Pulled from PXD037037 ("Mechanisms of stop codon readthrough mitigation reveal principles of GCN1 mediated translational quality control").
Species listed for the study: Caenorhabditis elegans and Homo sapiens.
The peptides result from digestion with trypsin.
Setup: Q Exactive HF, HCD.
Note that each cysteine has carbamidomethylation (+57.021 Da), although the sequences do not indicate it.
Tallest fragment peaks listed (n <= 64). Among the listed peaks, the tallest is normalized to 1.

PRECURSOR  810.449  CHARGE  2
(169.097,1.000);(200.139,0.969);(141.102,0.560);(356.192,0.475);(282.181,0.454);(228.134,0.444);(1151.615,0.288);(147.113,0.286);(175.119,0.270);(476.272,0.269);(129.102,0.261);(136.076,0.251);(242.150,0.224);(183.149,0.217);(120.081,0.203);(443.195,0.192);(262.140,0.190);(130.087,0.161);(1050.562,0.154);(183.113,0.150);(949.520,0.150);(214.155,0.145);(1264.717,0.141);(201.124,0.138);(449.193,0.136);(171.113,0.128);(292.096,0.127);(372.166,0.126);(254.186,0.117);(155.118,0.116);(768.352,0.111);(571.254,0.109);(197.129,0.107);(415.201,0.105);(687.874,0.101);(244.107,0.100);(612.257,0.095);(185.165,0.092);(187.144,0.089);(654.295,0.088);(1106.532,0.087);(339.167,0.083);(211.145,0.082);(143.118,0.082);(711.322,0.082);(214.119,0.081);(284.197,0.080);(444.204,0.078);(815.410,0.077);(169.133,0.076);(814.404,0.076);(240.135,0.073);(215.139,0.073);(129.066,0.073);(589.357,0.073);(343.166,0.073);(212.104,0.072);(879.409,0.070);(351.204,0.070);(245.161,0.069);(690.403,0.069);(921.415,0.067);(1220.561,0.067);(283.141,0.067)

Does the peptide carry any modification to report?
No modification to report.

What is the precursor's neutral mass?
1618.883 Da, where the mass equals 2 times (m/z − 1.00728).

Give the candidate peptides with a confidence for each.
NIQLTTGTTTITLDK
Match probability: 0.99
Also possible: n/a

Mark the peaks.
129.10 y1-H2O
130.09 y1-NH3
147.11 y1
200.14 a2
228.13 b2
262.14 y2
339.17 b3-NH3
356.19 b3
476.27 y4
589.36 y5
687.87 y13-H2O++
690.40 y6
949.52 y9
1050.56 y10
1151.62 y11